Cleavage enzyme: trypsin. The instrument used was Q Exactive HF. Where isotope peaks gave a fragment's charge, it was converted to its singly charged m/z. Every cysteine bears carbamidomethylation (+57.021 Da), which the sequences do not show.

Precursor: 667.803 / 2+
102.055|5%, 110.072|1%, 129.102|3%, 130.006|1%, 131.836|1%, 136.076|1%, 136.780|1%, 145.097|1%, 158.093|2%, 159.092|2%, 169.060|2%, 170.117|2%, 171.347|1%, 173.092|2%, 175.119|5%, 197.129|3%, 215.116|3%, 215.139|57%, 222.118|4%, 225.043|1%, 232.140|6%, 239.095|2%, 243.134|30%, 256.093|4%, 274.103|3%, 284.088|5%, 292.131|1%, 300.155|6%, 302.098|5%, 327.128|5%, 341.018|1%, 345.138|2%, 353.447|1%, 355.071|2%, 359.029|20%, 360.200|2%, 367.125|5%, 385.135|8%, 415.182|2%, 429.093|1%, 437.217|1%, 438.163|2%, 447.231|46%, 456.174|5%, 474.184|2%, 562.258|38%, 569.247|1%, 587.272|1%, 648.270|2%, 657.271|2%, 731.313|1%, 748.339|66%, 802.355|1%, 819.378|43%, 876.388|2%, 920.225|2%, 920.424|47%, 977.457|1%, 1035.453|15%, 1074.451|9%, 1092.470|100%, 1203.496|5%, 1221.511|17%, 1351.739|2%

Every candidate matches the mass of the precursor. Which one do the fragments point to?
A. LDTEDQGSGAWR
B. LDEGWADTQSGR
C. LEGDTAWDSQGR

C
Ion matches (b and y): 3 for A, 7 for B and 15 for C.

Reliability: 0.99
What each peak is: immonium E 102.055, internal-TA-CO 145.097, y(1)-NH3 158.093, immonium W 159.092, internal-TA 173.092, y(1) 175.119, y(2)-NH3 215.116, a(2) 215.139, y(2) 232.140, b(2) 243.134, internal-GDT-H2O 256.093, internal-GDT 274.103, internal-EGD-H2O 284.088, b(3) 300.155, internal-EGD 302.098, internal-GDTA 345.138, y(3) 360.200, b(4) 415.182, y(4) 447.231, y(5) 562.258, b(6) 587.272, y(6)-NH3 731.313, y(6) 748.339, y(7)-NH3 802.355, y(7) 819.378, y(8) 920.424, y(9) 1035.453, y(10)-H2O 1074.451, y(10) 1092.470, y(11)-H2O 1203.496, y(11) 1221.511